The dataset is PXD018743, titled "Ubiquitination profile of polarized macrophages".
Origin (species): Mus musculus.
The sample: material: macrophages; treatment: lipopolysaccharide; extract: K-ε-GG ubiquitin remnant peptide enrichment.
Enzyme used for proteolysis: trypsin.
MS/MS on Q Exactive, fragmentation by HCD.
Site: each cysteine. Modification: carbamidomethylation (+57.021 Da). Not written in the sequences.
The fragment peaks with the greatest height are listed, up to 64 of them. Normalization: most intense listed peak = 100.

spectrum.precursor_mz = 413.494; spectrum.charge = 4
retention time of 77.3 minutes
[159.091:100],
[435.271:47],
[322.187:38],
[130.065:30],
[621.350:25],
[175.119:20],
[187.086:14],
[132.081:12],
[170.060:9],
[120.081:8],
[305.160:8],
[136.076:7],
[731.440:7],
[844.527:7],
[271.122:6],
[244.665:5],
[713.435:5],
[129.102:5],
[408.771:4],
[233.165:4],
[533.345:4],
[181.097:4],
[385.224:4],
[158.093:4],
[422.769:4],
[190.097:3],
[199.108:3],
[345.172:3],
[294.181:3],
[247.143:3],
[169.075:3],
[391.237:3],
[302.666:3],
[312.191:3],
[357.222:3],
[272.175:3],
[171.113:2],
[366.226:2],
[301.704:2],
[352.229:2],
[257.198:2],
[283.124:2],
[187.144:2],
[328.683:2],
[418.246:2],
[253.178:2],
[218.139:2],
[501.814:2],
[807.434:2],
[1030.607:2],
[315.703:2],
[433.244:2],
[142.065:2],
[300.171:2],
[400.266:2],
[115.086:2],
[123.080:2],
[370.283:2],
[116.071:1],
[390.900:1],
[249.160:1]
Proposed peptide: KKIYPTIWWLFR (almost certain, 99%)
Mods: none
Elemental formula: C85H123N19O15
Bond coverage: 10 of 11
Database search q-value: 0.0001
Observed mass: 1649.947 Da
Stretches of unproven order: none
Matched peaks: y1 175.119; y2 322.187; y3 435.271; y3²⁺ 218.139; y4 621.350; y5 807.434; b2 257.198; b2²⁺ 129.102; b3 370.283; b4 533.345; b5²⁺ 315.703; b6 731.440; b6²⁺ 366.226; b7 844.527; b7²⁺ 422.769; b8 1030.607; y1-NH3 158.093; y2-NH3 305.160; y3-NH3 418.246; y4-NH3²⁺ 302.666; b6-H2O 713.435; b6-H2O²⁺ 357.222; internal-PT-CO 171.113; internal-PT-H2O 181.097; internal-PT 199.108; internal-IW-CO 272.175; internal-PTI-H2O 294.181; internal-IW 300.171; internal-PTI 312.191; imm(F) 120.081; imm(Y) 136.076; imm(W) 159.091